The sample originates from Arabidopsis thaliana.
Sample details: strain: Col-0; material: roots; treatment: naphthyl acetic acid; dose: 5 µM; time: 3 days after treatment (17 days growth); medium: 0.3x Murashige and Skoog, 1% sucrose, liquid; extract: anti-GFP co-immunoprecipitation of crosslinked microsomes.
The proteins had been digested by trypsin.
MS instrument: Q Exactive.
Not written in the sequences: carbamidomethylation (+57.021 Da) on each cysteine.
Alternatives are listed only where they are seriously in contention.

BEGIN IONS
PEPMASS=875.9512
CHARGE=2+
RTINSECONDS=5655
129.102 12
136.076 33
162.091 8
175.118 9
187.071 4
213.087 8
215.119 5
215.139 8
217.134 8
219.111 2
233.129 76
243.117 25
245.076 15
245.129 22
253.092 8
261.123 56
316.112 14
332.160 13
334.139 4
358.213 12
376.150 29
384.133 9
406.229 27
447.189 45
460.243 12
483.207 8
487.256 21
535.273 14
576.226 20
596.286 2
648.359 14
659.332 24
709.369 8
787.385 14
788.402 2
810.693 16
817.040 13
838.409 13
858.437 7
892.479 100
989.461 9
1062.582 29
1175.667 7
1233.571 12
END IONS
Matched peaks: y4 at 406.229, y5 at 535.273, y6 at 648.359, y8 at 892.479, y10 at 1062.582, y11 at 1175.667, b2 at 261.123, b3 at 332.160, b4 at 447.189, b5 at 576.226, y1-H2O at 129.102, b2-H2O at 243.117, a2 at 233.129, int. AD at 187.071, int. PF-CO at 217.134, int. FA at 219.111, int. DE at 245.076, int. PF at 245.129, int. ADE at 316.112, int. FAD at 334.139, int. IPF at 358.213, int. PFLE at 487.256
Proposed peptide: (+42.01)-AFADELGIPFLETSAK
Reliability: 90%
Modifications: acetylation on the N-terminus
Formula: C81H123N17O26
Precursor mass error: +3.0 ppm
Intensity explained: 68%
Bond coverage: 9 of 15
Order taken from the database: A1-F2, G7-I8, P9-F10, T13-K16